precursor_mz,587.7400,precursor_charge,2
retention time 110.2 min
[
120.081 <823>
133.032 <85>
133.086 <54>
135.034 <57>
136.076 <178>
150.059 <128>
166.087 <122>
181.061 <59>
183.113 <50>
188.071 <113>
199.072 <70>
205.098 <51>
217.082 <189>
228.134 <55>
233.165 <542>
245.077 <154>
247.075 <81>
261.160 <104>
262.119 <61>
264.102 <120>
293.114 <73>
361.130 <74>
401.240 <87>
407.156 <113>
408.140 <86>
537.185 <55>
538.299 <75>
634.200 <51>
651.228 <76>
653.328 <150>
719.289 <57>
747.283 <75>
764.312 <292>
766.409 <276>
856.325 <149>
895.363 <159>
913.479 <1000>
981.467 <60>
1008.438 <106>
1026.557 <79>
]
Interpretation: DEYENLFNM
Reliability: confident
Mods: none
Molecular formula: C51H71N11O19S
Calculated monoisotopic mass: 1173.4648 Da
Mass error: +0.5 ppm
Protein: Inorganic pyrophosphatase 2, mitochondrial (PPA2, Q9H2U2)
Location: 86-94
Protein's organism: Homo sapiens
Residues the ladder does not order: D1-E2
Marked peaks: 120.081 -> imm F, 764.312 -> b6, 217.082 -> a2, 136.076 -> imm Y, 245.077 -> b2, 150.059 -> y1, 264.102 -> y2, 407.156 -> int. YEN, 408.140 -> b3, 247.075 -> y2-17, 651.228 -> b5, 747.283 -> b6-17, 537.185 -> b4, 634.200 -> b5-17

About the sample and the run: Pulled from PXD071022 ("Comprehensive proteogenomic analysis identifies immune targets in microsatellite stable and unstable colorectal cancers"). This one is from Homo sapiens. Recorded for this sample: material: primary tumor tissue (large intestine); clinical group: colorectal adenocarcinoma; extract: HLA class I peptides (W6/32 immunoprecipitation). A protease was not used on the sample before the peptides were measured. These spectra were measured on Orbitrap Ascend.